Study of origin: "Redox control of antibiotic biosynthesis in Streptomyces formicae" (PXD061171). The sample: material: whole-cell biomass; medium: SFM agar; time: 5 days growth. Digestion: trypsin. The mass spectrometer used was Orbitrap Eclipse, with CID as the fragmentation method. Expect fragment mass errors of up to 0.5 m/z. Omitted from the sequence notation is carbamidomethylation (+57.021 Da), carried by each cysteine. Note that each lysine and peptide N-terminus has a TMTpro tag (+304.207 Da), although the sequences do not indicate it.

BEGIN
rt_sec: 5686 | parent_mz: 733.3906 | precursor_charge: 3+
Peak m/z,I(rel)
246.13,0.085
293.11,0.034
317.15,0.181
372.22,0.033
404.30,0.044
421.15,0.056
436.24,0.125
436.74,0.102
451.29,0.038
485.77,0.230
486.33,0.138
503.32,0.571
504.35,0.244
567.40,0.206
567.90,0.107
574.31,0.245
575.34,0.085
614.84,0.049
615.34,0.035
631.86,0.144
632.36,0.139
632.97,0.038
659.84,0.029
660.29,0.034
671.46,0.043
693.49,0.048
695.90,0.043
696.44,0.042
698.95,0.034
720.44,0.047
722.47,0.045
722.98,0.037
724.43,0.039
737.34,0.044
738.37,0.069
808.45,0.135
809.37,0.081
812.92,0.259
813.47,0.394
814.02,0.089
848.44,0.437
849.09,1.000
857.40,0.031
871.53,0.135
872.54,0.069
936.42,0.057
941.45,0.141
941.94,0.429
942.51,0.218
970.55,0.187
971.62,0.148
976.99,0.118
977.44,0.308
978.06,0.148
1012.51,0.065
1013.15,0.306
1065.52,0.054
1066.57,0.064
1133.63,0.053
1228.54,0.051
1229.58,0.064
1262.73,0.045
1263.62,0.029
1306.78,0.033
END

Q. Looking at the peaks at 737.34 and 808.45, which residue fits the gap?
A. The interval measures 71.11 and matches alanine (A), residue mass 71.04.

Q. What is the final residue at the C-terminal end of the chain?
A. R, arginine.

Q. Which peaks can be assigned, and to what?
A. y(2) +AR 246.13, y(3) +A 317.15, y(5) +AW 574.31, y(6) +Y 737.34, y(7) +A 808.45, y(8) +Q 936.42, y(9) +E 1065.52, y(10) +Y 1228.54, y(10)++ 614.84, b(1) +V 404.30, b(4) +VPA 671.46, b(6) +AE 871.53, b(6)++ 436.24, b(7) +V 970.55, b(7)++ 485.77, b(8) +Y 1133.63, b(8)++ 567.40, b(9) +E 1262.73, b(9)++ 631.86, b(10)++ +Q 695.90, b(12)++ +AY 812.92, b(14)++ +AW 941.94, b(15)++ +A 977.44, b(16)++ +A 1012.51, b(5)-H2O 724.43, b(11)-H2O++ 722.47, a(7) 942.51, b(2) or y(4) 503.32, y(15)++ or b(13)++ 848.44, y(5) iso1 575.34, y(7) iso1 809.37, b(6) iso1 872.54, b(7) iso1 971.62, b(9) iso1 1263.62

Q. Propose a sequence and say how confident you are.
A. VVPAAEVYEQAYAWAAR (prob. 0.99)

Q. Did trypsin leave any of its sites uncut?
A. No.